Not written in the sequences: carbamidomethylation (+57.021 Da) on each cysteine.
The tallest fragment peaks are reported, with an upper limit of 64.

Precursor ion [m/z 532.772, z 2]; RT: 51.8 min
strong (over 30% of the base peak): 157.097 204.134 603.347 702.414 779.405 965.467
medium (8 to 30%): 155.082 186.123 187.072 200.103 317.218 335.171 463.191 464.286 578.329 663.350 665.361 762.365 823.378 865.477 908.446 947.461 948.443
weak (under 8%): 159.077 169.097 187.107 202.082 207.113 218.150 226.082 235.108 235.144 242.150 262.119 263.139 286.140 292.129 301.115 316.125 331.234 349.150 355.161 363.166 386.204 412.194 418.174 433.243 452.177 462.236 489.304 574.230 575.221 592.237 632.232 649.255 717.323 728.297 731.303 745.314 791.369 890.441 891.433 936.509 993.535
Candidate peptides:
#1 VGENSNFIGK (prob. 0.99)
Mods: none | Share of listed intensity explained: 59% | Bonds covered: 8 of 9 | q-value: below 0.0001
Interpreted peaks:
  204.13 y2
  317.22 y3
  464.29 y4
  578.33 y5
  665.36 y6
  779.41 y7
  908.45 y8
  965.47 y9
  157.10 b2
  286.14 b3
  186.12 y2-H2O
  187.11 y2-NH3
  890.44 y8-H2O
  947.46 y9-H2O
  948.44 y9-NH3
  731.30 b7-NH3
  159.08 internal GE-CO
  187.07 internal GE
  202.08 internal NS
  262.12 internal NF
  301.12 internal GEN
  316.13 internal NSN
  349.15 internal SNF
  462.24 internal SNFI
  463.19 internal NSNF

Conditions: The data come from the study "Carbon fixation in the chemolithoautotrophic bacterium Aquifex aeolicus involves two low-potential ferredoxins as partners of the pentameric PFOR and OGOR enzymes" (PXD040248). The material is from Aquifex aeolicus. Digestion was done with trypsin. Instrument: Q Exactive, HCD.